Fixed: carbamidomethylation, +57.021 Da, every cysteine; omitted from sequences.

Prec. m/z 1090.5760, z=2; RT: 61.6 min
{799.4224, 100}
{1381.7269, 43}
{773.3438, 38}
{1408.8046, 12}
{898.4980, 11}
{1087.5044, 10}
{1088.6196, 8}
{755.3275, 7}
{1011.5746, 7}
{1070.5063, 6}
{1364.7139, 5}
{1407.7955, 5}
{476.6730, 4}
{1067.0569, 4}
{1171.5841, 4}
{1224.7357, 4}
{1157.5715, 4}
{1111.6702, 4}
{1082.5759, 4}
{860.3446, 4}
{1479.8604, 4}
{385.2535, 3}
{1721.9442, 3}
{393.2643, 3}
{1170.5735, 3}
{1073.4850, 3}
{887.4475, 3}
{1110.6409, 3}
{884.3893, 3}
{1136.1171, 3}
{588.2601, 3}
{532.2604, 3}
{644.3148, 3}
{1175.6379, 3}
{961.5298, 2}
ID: SGSQVENAPSLVLVPNNWLR (very likely, 90%)
Chemical formula: C96H154N28O30 | Monoisotopic mass: 2179.1386 Da | Share of listed intensity explained: 70% | Precursor neutral mass: 2179.137 Da
Labelled peaks: 588.2601: b6, 755.3275: b8-18, 773.3438: b8, 799.4224: y6, 898.4980: y7, 1011.5746: y8, 1070.5063: b11, 1110.6409: y9, 1364.7139: b14-17, 1381.7269: b14, 1407.7955: y12, 1721.9442: y15

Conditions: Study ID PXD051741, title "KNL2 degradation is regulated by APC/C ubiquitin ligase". Source species: Arabidopsis thaliana. The sample: extract: IgG bead affinity purification, in-gel tryptic digest. Peptides were produced with trypsin as the protease. The instrument in this experiment was maXis.